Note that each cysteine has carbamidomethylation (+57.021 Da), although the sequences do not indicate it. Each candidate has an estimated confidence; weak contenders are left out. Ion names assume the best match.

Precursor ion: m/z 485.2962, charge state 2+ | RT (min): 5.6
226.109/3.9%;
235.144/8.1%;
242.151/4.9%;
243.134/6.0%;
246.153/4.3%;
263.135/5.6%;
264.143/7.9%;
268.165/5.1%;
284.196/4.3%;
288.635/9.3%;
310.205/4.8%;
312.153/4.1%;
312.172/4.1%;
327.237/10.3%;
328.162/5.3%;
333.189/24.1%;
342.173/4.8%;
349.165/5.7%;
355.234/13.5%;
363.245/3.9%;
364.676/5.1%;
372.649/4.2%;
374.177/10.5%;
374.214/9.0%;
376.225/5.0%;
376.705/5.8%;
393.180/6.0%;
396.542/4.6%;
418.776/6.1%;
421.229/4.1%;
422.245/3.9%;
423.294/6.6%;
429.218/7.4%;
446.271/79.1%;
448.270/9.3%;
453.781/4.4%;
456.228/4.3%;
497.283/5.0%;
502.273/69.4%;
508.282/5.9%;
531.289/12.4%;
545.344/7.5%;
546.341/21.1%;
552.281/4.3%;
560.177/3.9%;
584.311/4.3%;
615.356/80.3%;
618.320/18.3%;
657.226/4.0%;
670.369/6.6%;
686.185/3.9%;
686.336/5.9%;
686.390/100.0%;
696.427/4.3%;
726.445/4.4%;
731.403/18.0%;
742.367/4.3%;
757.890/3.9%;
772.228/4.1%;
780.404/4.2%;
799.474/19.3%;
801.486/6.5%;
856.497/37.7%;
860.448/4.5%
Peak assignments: y(2) +AR (246.153), y(3) +Q (374.214), y(4) +Q (502.273), y(5) +I (615.356), y(6) +A (686.390), y(7) +I (799.474), y(8) +G (856.497), b(3) +LGI (284.196), b(4) +A (355.234), a(4) (327.237), internal IQ (242.151), internal QQA (328.162)
Match: LGIAIQQAR
Probability: 0.99
Chemical formula: C42H76N14O12
Theoretical neutral mass: 968.5767 Da
Precursor mass error: +1.2 ppm
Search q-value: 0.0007
Observed mass: 968.578 Da
Stretches of unproven order: A8-R9

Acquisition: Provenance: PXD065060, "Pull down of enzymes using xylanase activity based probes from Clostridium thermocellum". Species: Acetivibrio thermocellus DSM 2360. The sample: strain: DSM 2360; material: secretome; medium: MTC medium with cellobiose. Peptides were generated by digestion with trypsin. The experiment used timsTOF HT as its mass spectrometer.